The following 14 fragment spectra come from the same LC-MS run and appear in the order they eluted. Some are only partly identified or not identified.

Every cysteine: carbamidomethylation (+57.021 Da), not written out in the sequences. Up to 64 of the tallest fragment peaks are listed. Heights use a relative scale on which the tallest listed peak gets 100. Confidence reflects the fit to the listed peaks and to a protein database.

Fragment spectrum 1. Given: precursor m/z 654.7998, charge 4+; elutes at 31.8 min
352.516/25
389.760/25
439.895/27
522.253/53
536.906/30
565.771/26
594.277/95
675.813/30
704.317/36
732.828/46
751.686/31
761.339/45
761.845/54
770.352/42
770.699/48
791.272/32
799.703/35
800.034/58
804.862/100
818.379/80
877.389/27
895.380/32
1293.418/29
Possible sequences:
1) YGSGGGSKGGSISGGGYGSGGGKHSSGGGSR, probability 90%
Modifications: none; Error: -0.3 ppm; Matched intensity: 69%; Neutral mass: 2615.170 Da
Labelled peaks: y12++ = 522.253 | y19+++ = 536.906 | y13++ = 565.771 | y14++ = 594.277 | y15++ = 675.813 | y16++ = 704.317 | y17++ = 732.828 | y18++ = 761.339 | y18++ iso1 = 761.845 | y28+++ = 770.352 | y19++ = 804.862 | y30+++ = 818.379 | b11-H2O = 877.389 | b11 = 895.380

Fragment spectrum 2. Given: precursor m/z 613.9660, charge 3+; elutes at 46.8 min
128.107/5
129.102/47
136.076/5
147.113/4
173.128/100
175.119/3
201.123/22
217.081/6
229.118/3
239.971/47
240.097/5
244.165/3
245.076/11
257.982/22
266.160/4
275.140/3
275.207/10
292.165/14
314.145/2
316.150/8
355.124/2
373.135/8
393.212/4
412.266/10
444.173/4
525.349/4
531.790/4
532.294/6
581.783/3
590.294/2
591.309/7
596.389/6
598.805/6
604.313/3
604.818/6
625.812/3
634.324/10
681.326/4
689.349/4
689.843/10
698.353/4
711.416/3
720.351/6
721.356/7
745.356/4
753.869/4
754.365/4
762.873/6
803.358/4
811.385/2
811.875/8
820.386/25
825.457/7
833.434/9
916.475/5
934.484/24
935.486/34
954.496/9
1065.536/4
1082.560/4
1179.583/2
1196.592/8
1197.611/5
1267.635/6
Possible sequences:
1) SLDEQANQENDALHKK, probability 99%
Modifications: none; Error: +0.2 ppm; Matched intensity: 61%; Neutral mass: 1838.876 Da
Labelled peaks: y1-H2O = 129.102 | y1 = 147.113 | a2 = 173.128 | b2 = 201.123 | int(DE-CO) = 217.081 | int(LD) = 229.118 | int(DE) = 245.076 | int(HK) = 266.160 | y2 = 275.207 | int(QAN) = 314.145 | b3 = 316.150 | int(DEQ-H2O) = 355.124 | int(DEQ) = 373.135 | y3 = 412.266 | int(DEQA) = 444.173 | y4 = 525.349 | y10-NH3++ = 590.294 | y5 = 596.389 | y10++ = 598.805 | y11-NH3++ = 625.812 | y11++ = 634.324 | y12-H2O++ = 689.349 | y12-NH3++ = 689.843 | y12++ = 698.353 | y6 = 711.416 | y13-H2O++ = 753.869 | y13-NH3++ = 754.365 | y13++ = 762.873 | y14-H2O++ = 811.385 | y14-NH3++ = 811.875 | y14++ = 820.386 | y7 = 825.457 | y8 = 954.496 | y9-NH3 = 1065.536 | y9 = 1082.560 | y10-NH3 = 1179.583 | y10 = 1196.592 | y11 = 1267.635

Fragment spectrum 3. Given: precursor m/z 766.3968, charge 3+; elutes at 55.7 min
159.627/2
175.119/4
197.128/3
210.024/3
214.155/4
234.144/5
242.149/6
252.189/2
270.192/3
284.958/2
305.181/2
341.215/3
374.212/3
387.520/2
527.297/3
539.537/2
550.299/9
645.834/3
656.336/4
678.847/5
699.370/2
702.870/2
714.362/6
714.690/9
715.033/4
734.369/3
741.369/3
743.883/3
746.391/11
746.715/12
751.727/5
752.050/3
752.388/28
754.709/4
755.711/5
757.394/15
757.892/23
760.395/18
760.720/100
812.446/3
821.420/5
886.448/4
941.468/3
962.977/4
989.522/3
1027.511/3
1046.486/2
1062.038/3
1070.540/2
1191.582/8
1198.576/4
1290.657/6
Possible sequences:
1) LRQEEREQEQRQALEQAR, probability 90%
Modifications: none; Error: +2.3 ppm; Matched intensity: 46%; Neutral mass: 2296.169 Da
Labelled peaks: y1 = 175.119 | b2 = 270.192 | y3 = 374.212 | b4 = 527.297 | y9++ = 550.299 | b5 = 656.336 | y11++ = 678.847 | y12-H2O++ = 734.369 | p-H2O+++ = 760.395 | p-NH3+++ = 760.720 | b6 = 812.446 | y13++ = 821.420 | b7 = 941.468 | b17++ = 1062.038 | b9 = 1198.576
Likely also present: QLVSDEDKAQLASK [z=2] - y2 = 234.144 | b2 = 242.149 | y3 = 305.181 | b3 = 341.215 | y9 = 989.522 | y11 = 1191.582 | y12 = 1290.657

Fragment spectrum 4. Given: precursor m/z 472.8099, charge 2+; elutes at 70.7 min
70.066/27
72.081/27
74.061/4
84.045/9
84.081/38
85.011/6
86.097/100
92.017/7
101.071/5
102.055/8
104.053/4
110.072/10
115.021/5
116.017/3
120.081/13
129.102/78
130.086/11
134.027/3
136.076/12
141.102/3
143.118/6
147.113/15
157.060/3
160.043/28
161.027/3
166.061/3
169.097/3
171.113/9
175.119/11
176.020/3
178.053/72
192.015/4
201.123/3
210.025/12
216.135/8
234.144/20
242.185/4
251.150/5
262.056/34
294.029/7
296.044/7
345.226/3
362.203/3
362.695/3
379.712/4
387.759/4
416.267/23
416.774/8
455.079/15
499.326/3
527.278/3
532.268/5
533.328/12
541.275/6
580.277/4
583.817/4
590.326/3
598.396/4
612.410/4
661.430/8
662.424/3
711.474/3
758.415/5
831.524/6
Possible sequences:
1) LGLKSLVSK, probability 75%
2) LGIKSLVSK, probability 25%
Neutral mass: 943.605 Da
Labelled peaks for the first candidate: imm(V) = 72.081 | imm(K-NH3) = 84.081 | imm(L/I) = 86.097 | y1-H2O = 129.102 | y1-NH3 = 130.086 | a2 = 143.118 | y1 = 147.113 | b2 = 171.113 | y2-H2O = 216.135 | y2 = 234.144 | y7++ = 387.759 | y8++ = 416.267 | b5 = 499.326 | y5 = 533.328 | b6 = 612.410 | y6 = 661.430 | b7 = 711.474 | y8 = 831.524

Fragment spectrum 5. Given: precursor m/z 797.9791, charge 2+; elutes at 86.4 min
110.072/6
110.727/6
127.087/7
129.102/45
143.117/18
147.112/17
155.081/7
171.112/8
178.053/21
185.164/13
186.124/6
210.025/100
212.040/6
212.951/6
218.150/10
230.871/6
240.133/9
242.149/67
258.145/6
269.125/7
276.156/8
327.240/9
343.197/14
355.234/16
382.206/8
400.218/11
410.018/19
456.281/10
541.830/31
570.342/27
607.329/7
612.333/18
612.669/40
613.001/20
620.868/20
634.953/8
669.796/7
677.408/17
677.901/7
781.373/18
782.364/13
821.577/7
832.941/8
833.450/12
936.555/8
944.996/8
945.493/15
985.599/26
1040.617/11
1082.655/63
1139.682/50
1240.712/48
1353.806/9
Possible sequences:
1) GAILTGPPGTGKTLLAK, probability 90%
Modifications: none; Error: -1.1 ppm; Matched intensity: 50%; Neutral mass: 1593.944 Da
Labelled peaks: int(GP-CO) = 127.087 | y1-H2O = 129.102 | y1 = 147.112 | int(GP) = 155.081 | int(GK) = 186.124 | y2 = 218.150 | b3 = 242.149 | a4 = 327.240 | b4 = 355.234 | b5 = 456.281 | y11++ = 541.830 | y12++ = 570.342 | y13++ = 620.868 | y14++ = 677.408 | y10 = 985.599 | y11 = 1082.655 | y12 = 1139.682 | y13 = 1240.712 | y14 = 1353.806

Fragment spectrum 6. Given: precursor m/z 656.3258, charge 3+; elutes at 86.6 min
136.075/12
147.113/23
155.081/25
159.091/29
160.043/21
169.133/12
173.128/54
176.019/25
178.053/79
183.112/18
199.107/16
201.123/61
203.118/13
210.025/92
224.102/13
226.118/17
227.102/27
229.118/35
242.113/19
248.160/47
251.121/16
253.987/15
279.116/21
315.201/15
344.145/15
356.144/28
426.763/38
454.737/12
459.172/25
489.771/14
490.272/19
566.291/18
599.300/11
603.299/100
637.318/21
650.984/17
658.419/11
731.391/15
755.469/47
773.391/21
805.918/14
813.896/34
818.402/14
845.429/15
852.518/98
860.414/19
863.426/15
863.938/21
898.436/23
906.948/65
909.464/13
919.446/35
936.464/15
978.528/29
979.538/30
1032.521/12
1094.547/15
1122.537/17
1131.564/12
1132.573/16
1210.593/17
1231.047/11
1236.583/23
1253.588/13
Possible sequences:
1) GPSVFREYWNKPEETK, probability 99%
Modifications: none; Error: -1.5 ppm; Matched intensity: 35%; Neutral mass: 1965.956 Da
Labelled peaks: imm(Y) = 136.075 | y1 = 147.113 | b2 = 155.081 | imm(W) = 159.091 | b3-H2O = 224.102 | b3 = 242.113 | y2 = 248.160 | int(PEE) = 356.144 | y5 = 603.299 | y15+++ = 637.318 | y6 = 731.391 | b7 = 773.391 | y12++ = 813.896 | y7 = 845.429 | b14++ = 860.414 | y13++ = 863.426 | y14-NH3++ = 898.436 | y14++ = 906.948 | b8 = 936.464 | a9 = 1094.547 | b9 = 1122.537 | b10 = 1236.583

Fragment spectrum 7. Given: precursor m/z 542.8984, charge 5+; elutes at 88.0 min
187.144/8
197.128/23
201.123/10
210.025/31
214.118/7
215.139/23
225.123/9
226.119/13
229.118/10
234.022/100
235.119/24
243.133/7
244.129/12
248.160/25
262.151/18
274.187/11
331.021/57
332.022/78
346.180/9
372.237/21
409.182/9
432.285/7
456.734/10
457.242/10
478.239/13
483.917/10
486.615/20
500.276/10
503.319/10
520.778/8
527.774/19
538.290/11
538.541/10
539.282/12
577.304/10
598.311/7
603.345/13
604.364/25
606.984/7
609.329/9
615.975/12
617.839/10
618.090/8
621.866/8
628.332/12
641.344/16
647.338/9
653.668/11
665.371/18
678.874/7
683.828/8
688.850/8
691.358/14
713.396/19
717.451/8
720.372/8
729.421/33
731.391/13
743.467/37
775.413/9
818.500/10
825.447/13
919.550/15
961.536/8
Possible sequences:
1) DKPHVNVGTIGHVDHGKTTLTAAITK, probability 99%
Modifications: none; Error: -0.2 ppm; Matched intensity: 19%; Neutral mass: 2709.456 Da
Labelled peaks: b2-H2O = 226.119 | b2 = 244.129 | y2 = 248.160 | b6++ = 346.180 | y4 = 432.285 | b4 = 478.239 | y5 = 503.319 | b5 = 577.304 | y6 = 604.364 | b12++ = 628.332 | y13++ = 678.874 | b6 = 691.358 | y7 = 717.451 | y8 = 818.500 | y16++ = 825.447 | y9 = 919.550

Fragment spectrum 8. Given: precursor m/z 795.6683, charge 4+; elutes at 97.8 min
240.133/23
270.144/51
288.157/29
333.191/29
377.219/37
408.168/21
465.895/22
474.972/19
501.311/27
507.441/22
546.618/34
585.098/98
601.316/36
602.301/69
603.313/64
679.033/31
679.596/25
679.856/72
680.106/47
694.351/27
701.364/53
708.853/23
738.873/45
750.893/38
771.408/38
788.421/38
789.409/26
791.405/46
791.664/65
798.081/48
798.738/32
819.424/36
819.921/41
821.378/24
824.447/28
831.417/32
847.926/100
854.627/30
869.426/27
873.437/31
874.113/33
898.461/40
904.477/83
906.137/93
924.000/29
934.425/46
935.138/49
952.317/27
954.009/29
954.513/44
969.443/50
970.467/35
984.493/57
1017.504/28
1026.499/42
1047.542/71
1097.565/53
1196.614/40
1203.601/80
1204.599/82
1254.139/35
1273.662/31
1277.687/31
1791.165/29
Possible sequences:
1) KTFPTVNPTTGEVIGHVAEGDRADVDRAVK, probability 90%
Modifications: none; Error: +2.2 ppm; Matched intensity: 36%; Neutral mass: 3178.644 Da
Labelled peaks: b3 = 377.219 | y15+++ = 546.618 | y11++ = 601.316 | y17+++ = 603.313 | y13++ = 701.364 | y14++ = 750.893 | b7-NH3 = 771.408 | b7 = 788.421 | p-NH3++++ = 791.405 | p-NH3++++ iso1 = 791.664 | y23+++ = 798.081 | y15++ = 819.424 | y15++ iso1 = 819.921 | y16++ = 847.926 | y17++ = 904.477 | y27+++ = 935.138 | y18++ = 954.009 | y18++ iso1 = 954.513 | y21++ = 1097.565 | y23++ = 1196.614

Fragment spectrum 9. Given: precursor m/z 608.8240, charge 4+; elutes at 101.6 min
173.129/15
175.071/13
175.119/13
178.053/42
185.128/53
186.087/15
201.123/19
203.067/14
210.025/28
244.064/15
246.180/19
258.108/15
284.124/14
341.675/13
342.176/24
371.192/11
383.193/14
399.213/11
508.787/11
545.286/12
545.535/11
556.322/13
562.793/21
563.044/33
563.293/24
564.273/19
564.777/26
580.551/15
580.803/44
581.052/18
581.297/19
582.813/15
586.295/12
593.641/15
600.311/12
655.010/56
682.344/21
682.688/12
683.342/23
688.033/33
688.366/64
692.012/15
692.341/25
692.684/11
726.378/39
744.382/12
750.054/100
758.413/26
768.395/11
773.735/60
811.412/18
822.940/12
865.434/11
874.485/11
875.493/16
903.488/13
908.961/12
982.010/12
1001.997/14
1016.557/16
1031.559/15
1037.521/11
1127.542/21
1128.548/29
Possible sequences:
1) LAADVGKAGAEREFRGLGDCLVK, probability 90%
Modifications: only the fixed ones; Error: +1.1 ppm; Matched intensity: 44%; Neutral mass: 2431.267 Da
Labelled peaks: b2 = 185.128 | y2 = 246.180 | int(AAD) = 258.108 | b4 = 371.192 | y21++++ = 562.793 | y21++++ iso1 = 563.044 | y21++++ iso2 = 563.293 | y22++++ = 580.551 | y10++ = 582.813 | y18+++ = 655.010 | y19+++ = 688.033 | y19+++ iso1 = 688.366 | b20+++ = 692.012 | b20+++ iso1 = 692.341 | y20+++ = 726.378 | y21+++ = 750.054 | y22+++ = 773.735 | y18++ = 982.010

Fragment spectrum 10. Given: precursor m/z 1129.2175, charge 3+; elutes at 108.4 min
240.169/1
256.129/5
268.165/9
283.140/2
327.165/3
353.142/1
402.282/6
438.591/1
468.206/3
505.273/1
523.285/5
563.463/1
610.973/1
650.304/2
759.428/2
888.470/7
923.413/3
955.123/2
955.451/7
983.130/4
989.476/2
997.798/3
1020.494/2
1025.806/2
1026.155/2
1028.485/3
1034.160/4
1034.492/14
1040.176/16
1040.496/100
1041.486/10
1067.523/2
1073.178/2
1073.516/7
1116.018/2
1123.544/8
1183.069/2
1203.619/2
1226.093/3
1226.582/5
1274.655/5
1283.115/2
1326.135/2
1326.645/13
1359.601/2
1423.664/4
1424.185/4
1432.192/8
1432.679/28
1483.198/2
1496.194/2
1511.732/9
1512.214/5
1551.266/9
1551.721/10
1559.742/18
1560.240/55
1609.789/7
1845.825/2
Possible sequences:
1) APVPGTPDSLSSGSSRDVQGTDASLDEELDRVK, probability 90%
Modifications: none; Error: +0.8 ppm; Matched intensity: 33%; Neutral mass: 3384.631 Da
Labelled peaks: a3 = 240.169 | b3 = 268.165 | y3 = 402.282 | b6-H2O = 505.273 | b6 = 523.285 | y6 = 759.428 | y7 = 888.470 | y31+++ = 1073.178 | y31+++ iso1 = 1073.516 | p-NH3+++ = 1123.544 | b25-H2O++ = 1183.069 | y10 = 1203.619 | y23++ = 1226.093 | y11 = 1274.655 | y25++ = 1326.135 | y27-NH3++ = 1423.664 | y27++ = 1432.192 | y30++ = 1559.742 | y30++ iso1 = 1560.240

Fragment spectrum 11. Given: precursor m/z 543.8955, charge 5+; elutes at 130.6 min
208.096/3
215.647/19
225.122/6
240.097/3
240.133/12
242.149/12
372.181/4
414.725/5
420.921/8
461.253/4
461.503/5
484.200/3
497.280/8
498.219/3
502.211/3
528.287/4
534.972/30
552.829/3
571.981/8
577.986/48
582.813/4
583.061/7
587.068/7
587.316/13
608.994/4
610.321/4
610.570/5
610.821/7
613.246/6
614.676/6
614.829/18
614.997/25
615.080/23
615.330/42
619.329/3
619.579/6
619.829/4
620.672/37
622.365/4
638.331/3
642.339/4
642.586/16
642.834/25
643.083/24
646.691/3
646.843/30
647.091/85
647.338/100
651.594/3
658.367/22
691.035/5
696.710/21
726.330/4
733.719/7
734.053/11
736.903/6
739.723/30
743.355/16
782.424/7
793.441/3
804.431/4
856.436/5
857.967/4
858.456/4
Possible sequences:
1) LQEKEDLQELNDRLAVYIDRVR, probability 99%
Modifications: none; Error: +2.2 ppm; Matched intensity: 36%; Neutral mass: 2714.441 Da
Labelled peaks: y3++ = 215.647 | b2-NH3 = 225.122 | b2 = 242.149 | b6++ = 372.181 | y10+++ = 420.921 | y12+++ = 497.280 | int(EKED) = 502.211 | y4-NH3 = 528.287 | y13+++ = 534.972 | y9++ = 552.829 | y14+++ = 577.986 | b5-H2O = 610.321 | y15+++ = 620.672 | y10-NH3++ = 622.365 | y16+++ = 658.367 | y17+++ = 696.710 | b6-NH3 = 726.330 | y12-NH3++ = 736.903 | y18+++ = 739.723 | b6 = 743.355 | y19+++ = 782.424 | y13-NH3++ = 793.441 | y6-NH3 = 804.431 | b7 = 856.436 | y14-NH3++ = 857.967

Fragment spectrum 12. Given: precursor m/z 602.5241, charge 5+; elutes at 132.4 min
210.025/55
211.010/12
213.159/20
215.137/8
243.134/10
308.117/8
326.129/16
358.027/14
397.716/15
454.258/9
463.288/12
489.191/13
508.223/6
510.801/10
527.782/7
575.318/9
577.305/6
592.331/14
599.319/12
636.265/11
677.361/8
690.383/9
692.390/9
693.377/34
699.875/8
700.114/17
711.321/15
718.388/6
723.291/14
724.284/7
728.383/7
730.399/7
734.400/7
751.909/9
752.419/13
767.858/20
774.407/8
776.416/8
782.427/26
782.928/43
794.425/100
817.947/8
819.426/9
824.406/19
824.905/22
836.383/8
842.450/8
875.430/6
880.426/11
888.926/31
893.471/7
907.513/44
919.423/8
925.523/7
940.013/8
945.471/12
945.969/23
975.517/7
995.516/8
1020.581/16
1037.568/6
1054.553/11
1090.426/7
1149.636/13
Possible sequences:
1) VIGMHYFSPVDKMQLLEIITTEKTSK, probability 90%
Modifications: none; Error: +2.6 ppm; Matched intensity: 37%; Neutral mass: 3007.584 Da
Labelled peaks: b2 = 213.159 | int(GMH) = 326.129 | y7++ = 397.716 | y8++ = 454.258 | y4 = 463.288 | int(GMHY) = 489.191 | y9++ = 510.801 | y10++ = 575.318 | y5 = 592.331 | y6 = 693.377 | y7-H2O = 776.416 | y7 = 794.425 | y14++ = 817.947 | y8 = 907.513 | y9 = 1020.581 | y18++ = 1037.568 | y10 = 1149.636

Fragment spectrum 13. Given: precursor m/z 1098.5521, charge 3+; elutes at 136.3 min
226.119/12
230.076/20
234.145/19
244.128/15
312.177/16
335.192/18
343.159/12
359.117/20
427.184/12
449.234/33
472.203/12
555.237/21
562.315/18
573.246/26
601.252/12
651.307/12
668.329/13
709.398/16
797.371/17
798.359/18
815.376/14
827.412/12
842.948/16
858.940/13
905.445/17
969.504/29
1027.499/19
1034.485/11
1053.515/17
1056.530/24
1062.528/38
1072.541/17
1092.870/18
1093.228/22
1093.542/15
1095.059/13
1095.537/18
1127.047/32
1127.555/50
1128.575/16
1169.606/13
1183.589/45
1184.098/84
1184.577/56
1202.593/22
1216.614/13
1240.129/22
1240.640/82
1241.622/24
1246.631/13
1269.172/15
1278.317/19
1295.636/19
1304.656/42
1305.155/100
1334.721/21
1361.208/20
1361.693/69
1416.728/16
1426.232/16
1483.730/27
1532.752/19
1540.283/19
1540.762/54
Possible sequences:
1) TLNDELEIIEGMKFDRGYISPYFINTSK, probability 99%
Modifications: none; Error: +0.6 ppm; Matched intensity: 56%; Neutral mass: 3292.634 Da
Labelled peaks: y2 = 234.145 | y3 = 335.192 | int(LND) = 343.159 | int(NDE) = 359.117 | b4-NH3 = 427.184 | y4 = 449.234 | int(LNDE) = 472.203 | b5-H2O = 555.237 | y5 = 562.315 | b5 = 573.246 | b6-H2O = 668.329 | y6 = 709.398 | b7-H2O = 797.371 | b7-NH3 = 798.359 | b7 = 815.376 | y8 = 969.504 | y18-H2O++ = 1053.515 | y9 = 1056.530 | y18++ = 1062.528 | p-NH3+++ = 1092.870 | y19++ = 1127.047 | y19++ iso1 = 1127.555 | y10 = 1169.606 | y20++ = 1183.589 | y20++ iso1 = 1184.098 | b21-H2O++ = 1202.593 | y21++ = 1240.129 | y22-H2O++ = 1295.636 | y22++ = 1304.656 | y22++ iso1 = 1305.155 | y23++ = 1361.208 | y24-H2O++ = 1416.728 | y26++ = 1540.283

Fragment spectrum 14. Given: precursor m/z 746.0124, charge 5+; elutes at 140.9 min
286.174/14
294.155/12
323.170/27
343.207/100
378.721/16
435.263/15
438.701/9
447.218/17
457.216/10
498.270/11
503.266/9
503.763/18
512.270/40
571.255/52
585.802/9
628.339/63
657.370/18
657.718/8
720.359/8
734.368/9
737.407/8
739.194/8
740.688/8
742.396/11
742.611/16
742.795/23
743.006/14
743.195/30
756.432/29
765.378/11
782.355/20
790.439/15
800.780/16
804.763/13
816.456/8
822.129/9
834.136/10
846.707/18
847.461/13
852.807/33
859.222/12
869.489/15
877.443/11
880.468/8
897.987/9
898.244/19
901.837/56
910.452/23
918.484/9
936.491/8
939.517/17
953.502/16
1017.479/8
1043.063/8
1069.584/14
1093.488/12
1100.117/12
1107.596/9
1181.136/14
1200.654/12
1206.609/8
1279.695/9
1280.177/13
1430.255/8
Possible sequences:
1) HGVYNPNKIFGVTTLDIVRANTFVAELKGLDPAR, probability 90%
Modifications: none; Error: +5.4 ppm; Matched intensity: 58%; Neutral mass: 3725.026 Da
Labelled peaks: b3 = 294.155 | y3 = 343.207 | y7++ = 378.721 | y8++ = 435.263 | b8-NH3++ = 447.218 | b4 = 457.216 | b9-H2O++ = 503.266 | b9-NH3++ = 503.763 | b9++ = 512.270 | b5 = 571.255 | b10++ = 585.802 | y6 = 628.339 | y18+++ = 657.370 | p-H2O^5 = 742.396 | p-NH3^5 = 742.611 | y7 = 756.432 | b7 = 782.355 | y22+++ = 800.780 | y24+++ = 852.807 | y25+++ = 901.837 | b8 = 910.452 | y26+++ = 939.517 | y19++ = 1043.063 | y10 = 1069.584 | y22++ = 1200.654 | b23++ = 1279.695

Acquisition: Species listed for the study: Homo sapiens and Mus musculus. For digestion, trypsin was used. The peptides were measured on Q Exactive.